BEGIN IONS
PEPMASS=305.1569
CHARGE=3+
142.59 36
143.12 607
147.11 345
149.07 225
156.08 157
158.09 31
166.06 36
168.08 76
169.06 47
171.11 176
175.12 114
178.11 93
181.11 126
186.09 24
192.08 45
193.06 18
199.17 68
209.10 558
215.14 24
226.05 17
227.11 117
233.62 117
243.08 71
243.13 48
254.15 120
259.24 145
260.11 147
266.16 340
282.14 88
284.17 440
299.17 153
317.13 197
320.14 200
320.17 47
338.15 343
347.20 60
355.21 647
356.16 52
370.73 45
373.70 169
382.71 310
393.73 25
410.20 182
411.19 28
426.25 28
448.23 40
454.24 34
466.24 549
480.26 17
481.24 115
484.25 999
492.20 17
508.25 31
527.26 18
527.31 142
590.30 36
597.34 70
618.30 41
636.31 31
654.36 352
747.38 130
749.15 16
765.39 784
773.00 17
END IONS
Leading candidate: MQGLEAHK
Match probability: 99%
Runners-up: -
Modifications: none
Elemental formula: C38H64N12O12S
Theoretical neutral mass: 912.4487 Da
Mass error: +0.1 ppm
Matched intensity: 75%
Bonds covered: 6 of 7
Taxon: Mus musculus
Measured neutral mass: 912.449 Da
Annotated peaks:
  147.11 y1
  284.17 y2
  142.59 y2^2
  355.21 y3
  178.11 y3^2
  484.25 y4
  597.34 y5
  299.17 y5^2
  654.36 y6
  260.11 b2
  317.13 b3
  266.16 y2-H2O
  466.24 y4-H2O
  233.62 y4-H2O^2
  765.39 y7-NH3
  382.71 y7-H2O^2
  243.08 b2-NH3
  143.12 internal GL-CO
  158.09 internal QG-CO
  171.11 internal GL
  181.11 internal AH-CO
  186.09 internal QG
  209.10 internal AH
  215.14 internal LE-CO
  243.13 internal LE
  320.14 internal EAH-H2O
  338.15 internal EAH

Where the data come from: Biological source: Mus musculus. Sample details: material: RNA pull-down eluate from differentiated neuronal cell lysate; extract: desthiobiotinylated RNA affinity purification. The protease used was trypsin. Analysis was carried out on Q Exactive HF. Multiply charged fragments may be listed at their singly charged m/z, since the data were charge-deconvoluted.